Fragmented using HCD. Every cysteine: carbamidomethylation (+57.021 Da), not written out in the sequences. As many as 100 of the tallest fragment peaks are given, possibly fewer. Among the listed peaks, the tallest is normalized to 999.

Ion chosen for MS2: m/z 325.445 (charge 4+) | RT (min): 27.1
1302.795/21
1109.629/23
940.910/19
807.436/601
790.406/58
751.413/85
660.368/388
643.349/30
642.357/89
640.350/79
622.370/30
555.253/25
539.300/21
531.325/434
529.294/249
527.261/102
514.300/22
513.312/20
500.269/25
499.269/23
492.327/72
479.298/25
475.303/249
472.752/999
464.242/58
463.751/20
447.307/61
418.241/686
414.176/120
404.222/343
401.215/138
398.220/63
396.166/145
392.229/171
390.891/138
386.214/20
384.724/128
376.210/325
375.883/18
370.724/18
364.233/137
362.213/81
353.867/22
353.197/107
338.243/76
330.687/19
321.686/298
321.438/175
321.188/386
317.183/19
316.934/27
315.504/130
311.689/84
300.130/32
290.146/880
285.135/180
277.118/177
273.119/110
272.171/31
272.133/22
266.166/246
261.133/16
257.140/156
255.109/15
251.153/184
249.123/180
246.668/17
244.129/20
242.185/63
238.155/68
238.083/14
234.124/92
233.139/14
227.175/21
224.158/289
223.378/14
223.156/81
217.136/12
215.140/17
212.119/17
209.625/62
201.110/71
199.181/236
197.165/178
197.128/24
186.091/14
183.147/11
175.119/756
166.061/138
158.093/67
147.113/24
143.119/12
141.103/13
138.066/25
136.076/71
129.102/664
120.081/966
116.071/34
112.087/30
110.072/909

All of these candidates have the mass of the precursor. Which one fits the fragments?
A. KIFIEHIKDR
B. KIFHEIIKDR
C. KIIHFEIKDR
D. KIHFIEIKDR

KIIHFEIKDR, labeled C. Totals of matched b and y ions: 11 for A, 11 for B, 19 for C and 13 for D.

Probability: 0.99
Peak assignments:
Imm-H 110.07
Imm-R-NH3 112.09
Imm-F 120.08
y1-NH3 158.09
y1 175.12
int(II-CO) 199.18
y3-NH3++ 201.11
y3++ 209.63
int(II) 227.18
b4-NH3++ 238.16
b2 242.19
int(KD) 244.13
b4++ 246.67
int(FE-CO) 249.12
int(HF-CO) 257.14
y4++ 266.17
y2-H2O 272.13
y2-NH3 273.12
int(FE) 277.12
int(HF) 285.14
y2 290.15
b5-NH3++ 311.69
y7+++ 315.50
prec-NH3++++ 321.19
prec-NH3++++ M+1 321.44
y5-H2O++ 321.69
y5++ 330.69
b3-NH3 338.24
y8+++ 353.20
int(IIH) 364.23
b6-NH3++ 376.21
b6++ 384.72
y9+++ 390.89
int(HFE-H2O) 396.17
int(IHF) 398.22
y3-NH3 401.22
y6++ 404.22
int(HFE) 414.18
y3 418.24
y7-H2O++ 463.75
y7-NH3++ 464.24
y7++ 472.75
b4-NH3 475.30
b4 492.33
y4-H2O 513.31
y4-NH3 514.30
int(IHFE) 527.26
y8++ 529.29
y4 531.33
b5-NH3 622.37
y5-H2O 642.36
y5 660.37
b6-NH3 751.41
y6-NH3 790.41
y6 807.44